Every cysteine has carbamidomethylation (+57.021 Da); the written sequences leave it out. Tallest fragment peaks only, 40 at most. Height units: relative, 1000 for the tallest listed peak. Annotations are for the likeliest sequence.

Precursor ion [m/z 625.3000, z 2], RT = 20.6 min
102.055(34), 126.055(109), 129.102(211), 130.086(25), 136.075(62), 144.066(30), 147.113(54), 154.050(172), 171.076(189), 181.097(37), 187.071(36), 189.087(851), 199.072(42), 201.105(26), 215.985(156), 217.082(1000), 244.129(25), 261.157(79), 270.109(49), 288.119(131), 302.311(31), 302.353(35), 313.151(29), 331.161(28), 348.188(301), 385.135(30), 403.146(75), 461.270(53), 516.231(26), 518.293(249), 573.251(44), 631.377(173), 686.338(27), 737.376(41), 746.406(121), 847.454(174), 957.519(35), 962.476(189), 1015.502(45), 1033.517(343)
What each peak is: y1 at 147.113, y2 at 261.157, y3 at 348.188, y4 at 461.270, y5 at 518.293, y6 at 631.377, y7 at 746.406, y8 at 847.454, y9 at 962.476, y10 at 1033.517, b2 at 217.082, b3 at 288.119, b4 at 403.146, y1-H2O at 129.102, y1-NH3 at 130.086, y2-NH3 at 244.129, y3-NH3 at 331.161, y10-H2O at 1015.502, b2-H2O at 199.072, b3-H2O at 270.109, b4-H2O at 385.135, a2 at 189.087, int. AD at 187.071, immonium E at 102.055
Interpretation: SEADTDLGISNK
Posterior probability: 99%
Could also be: nothing close
Mods: none
Calculated mass: 1248.5834 Da
Mass error: +1.7 ppm
Explained intensity: 80%
Bond coverage: 10 of 11
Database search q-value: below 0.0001
Precursor neutral mass: 1248.585 Da
Order not shown by the fragments: S1-E2

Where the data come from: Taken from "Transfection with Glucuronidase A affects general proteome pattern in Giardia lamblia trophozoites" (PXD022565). Derived from Giardia duodenalis assemblage B. The study tests how stable transfection with a plasmid expressing a foreign gene (E. coli glucuronidase A, GusA, with a puromycin resistance marker) changes the whole proteome of Giardia lamblia WBC6 trophozoites. Untransfected and GusA-transfected trophozoites were compared by label-free shotgun proteomics with three biological replicates each and three repeat injections. Experimental condition: strain: WBC6; material: trophozoites; genotype: wild type (untransfected); medium: modified TYI-S-33. Enzyme: trypsin. Spectra were acquired by HCD fragmentation; the instrument was Q Exactive HF.